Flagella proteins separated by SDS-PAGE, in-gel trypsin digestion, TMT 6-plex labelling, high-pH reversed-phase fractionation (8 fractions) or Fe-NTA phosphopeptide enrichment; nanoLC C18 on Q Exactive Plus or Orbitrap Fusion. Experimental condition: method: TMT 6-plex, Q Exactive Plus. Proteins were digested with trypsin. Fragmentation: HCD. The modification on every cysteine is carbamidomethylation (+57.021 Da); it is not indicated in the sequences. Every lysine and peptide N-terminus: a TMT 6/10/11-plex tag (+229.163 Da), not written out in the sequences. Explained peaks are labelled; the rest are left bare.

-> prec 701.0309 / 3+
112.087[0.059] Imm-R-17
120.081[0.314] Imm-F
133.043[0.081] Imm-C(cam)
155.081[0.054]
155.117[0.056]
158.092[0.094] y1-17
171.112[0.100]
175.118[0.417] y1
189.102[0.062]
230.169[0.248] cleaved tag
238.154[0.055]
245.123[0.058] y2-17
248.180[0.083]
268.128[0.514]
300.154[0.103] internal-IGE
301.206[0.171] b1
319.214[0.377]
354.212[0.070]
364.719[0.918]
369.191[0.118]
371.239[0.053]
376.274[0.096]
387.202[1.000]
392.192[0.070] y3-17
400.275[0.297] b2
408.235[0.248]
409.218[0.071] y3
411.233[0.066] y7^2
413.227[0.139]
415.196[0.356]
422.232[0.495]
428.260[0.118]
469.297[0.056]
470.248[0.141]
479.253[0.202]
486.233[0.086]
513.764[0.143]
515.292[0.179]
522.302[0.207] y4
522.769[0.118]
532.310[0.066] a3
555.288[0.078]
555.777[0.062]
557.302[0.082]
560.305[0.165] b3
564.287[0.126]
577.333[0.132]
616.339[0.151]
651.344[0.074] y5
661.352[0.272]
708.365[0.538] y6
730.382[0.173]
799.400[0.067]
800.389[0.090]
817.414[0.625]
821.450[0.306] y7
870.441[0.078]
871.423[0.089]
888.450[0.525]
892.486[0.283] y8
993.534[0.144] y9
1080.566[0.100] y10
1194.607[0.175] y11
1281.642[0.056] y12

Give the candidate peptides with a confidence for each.
AVCM[+15.9949]ISNSTAIGEIFSR, probability 90%